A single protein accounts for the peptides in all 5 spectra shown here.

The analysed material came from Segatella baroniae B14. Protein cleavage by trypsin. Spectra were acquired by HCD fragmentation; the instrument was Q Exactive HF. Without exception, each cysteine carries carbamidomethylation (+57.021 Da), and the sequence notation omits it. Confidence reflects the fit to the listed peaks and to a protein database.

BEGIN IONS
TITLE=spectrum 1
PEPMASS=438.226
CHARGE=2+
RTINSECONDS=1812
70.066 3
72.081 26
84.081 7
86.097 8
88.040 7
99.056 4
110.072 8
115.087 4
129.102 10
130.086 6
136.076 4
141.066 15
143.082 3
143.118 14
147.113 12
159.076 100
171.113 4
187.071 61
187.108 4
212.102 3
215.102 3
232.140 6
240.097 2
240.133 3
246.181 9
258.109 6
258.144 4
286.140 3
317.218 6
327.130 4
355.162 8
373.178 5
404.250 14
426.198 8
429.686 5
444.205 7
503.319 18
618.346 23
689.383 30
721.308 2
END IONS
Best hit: DAADVSAVK
Certainty: confident, 99%
Fragment ions: 159.076 is a(2), 187.071 is b(2), 689.383 is y(7), 72.081 is immonium V, 618.346 is y(6), 503.319 is y(5), 404.250 is y(4), 143.118 is int. AV-CO, 147.113 is y(1), 129.102 is y(1)-H2O, 246.181 is y(2), 88.040 is a(1), 84.081 is immonium K-NH3, 317.218 is y(3), 130.086 is y(1)-NH3, 258.109 is b(3), 171.113 is int. AV, 258.144 is int. VSA, 115.087 is int. AA-CO, 187.108 is int. VS, 143.082 is int. AA, 215.102 is int. DV, 286.140 is int. ADV, 240.133 is int. VSA-H2O, 240.097 is b(3)-H2O

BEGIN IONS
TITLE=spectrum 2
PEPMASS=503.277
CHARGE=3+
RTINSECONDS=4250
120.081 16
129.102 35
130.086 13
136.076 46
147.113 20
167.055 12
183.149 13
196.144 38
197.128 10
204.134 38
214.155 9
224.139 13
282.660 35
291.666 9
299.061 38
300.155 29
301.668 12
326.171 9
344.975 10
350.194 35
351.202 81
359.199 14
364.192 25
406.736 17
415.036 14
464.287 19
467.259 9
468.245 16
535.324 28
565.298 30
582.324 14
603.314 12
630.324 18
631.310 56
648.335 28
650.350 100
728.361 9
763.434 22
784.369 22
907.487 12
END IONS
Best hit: QIKDYPIDAIFGK
Certainty: confident, 99%
Fragment ions: 650.350 is y(6), 351.202 is y(3), 631.310 is b(5)-NH3, 136.076 is immonium Y, 204.134 is y(2), 129.102 is y(1)-H2O, 300.155 is int. IDA, 535.324 is y(5), 648.335 is b(5), 364.192 is b(6)-H2O^2, 763.434 is y(7), 147.113 is y(1), 464.287 is y(4), 630.324 is b(5)-H2O, 468.245 is b(4)-NH3, 120.081 is immonium F, 130.086 is y(1)-NH3, 224.139 is b(2)-H2O, 214.155 is a(2), 326.171 is int. PID, 728.361 is b(6)-NH3, 467.259 is b(4)-H2O

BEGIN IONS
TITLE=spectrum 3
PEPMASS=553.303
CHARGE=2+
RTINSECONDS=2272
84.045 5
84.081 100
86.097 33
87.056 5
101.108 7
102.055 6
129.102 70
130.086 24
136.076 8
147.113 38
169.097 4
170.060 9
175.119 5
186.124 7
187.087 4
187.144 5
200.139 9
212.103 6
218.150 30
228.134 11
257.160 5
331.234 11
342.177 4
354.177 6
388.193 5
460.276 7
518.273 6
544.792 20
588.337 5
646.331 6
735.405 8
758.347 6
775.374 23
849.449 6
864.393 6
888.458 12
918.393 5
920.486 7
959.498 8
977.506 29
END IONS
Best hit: KGANFQELAK
Certainty: confident, 99%
Fragment ions: 84.081 is immonium K-NH3, 129.102 is y(1)-H2O, 147.113 is y(1), 86.097 is immonium L/I, 218.150 is y(2), 977.506 is y(9), 130.086 is y(1)-NH3, 775.374 is b(7), 544.792 is prec-NH3^2, 888.458 is b(8), 331.234 is y(3), 200.139 is y(2)-H2O, 959.498 is b(9), 735.405 is y(6), 186.124 is b(2), 101.108 is a(1), 920.486 is y(8), 460.276 is y(4), 758.347 is b(7)-NH3, 646.331 is b(6), 354.177 is b(4)-NH3, 849.449 is y(7), 518.273 is b(5), 102.055 is immonium E, 84.045 is immonium E-H2O, 87.056 is immonium N, 388.193 is b(7)^2, 588.337 is y(5), 257.160 is b(3), 169.097 is b(2)-NH3

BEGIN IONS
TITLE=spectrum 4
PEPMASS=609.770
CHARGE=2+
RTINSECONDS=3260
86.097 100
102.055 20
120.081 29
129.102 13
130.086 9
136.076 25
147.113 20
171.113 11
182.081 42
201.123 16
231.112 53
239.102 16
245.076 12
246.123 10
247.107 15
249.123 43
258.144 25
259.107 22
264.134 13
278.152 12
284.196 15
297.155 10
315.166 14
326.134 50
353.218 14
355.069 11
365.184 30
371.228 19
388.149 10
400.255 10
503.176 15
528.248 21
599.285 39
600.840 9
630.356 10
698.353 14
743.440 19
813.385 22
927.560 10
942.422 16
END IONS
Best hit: EFEDVAYSMK
Certainty: confident, 99%
Fragment ions: 249.123 is a(2), 599.285 is y(5), 365.184 is y(3), 120.081 is immonium F, 136.076 is immonium Y, 259.107 is b(2)-H2O, 813.385 is y(7), 528.248 is y(4), 147.113 is y(1), 102.055 is a(1), 942.422 is y(8), 503.176 is b(4)-H2O, 698.353 is y(6), 129.102 is y(1)-H2O, 245.076 is int. ED, 278.152 is y(2), 171.113 is int. VA, 388.149 is b(3)-H2O, 130.086 is y(1)-NH3

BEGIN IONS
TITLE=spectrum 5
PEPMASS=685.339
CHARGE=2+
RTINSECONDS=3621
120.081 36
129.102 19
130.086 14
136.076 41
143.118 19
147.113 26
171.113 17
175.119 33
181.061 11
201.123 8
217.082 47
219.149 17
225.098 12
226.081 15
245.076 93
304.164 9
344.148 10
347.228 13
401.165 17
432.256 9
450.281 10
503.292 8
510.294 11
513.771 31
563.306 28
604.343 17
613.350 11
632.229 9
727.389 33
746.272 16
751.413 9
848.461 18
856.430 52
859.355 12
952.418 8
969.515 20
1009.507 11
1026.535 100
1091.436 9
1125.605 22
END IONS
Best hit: DEVGLENYFKR
Certainty: confident, 99%
Fragment ions: 1026.535 is y(8), 245.076 is b(2), 856.430 is y(6), 217.082 is a(2), 136.076 is immonium Y, 120.081 is immonium F, 727.389 is y(5), 175.119 is y(1), 513.771 is y(8)^2, 563.306 is y(9)^2, 1125.605 is y(9), 969.515 is y(7), 143.118 is int. GL-CO, 401.165 is b(4), 171.113 is int. GL, 613.350 is y(4), 1009.507 is y(8)-NH3, 344.148 is b(3), 450.281 is y(3)

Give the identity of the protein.
Ppic-type ppiase domain protein (PBR_2816, D8DZV5).

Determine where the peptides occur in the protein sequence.
KGANFQELAK (162-171), EFEDVAYSMK (197-206), DEVGLENYFKR (318-328), DAADVSAVK (349-357), QIKDYPIDAIFGK (413-425).

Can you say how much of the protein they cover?
11% of the sequence (53 out of 476 residues).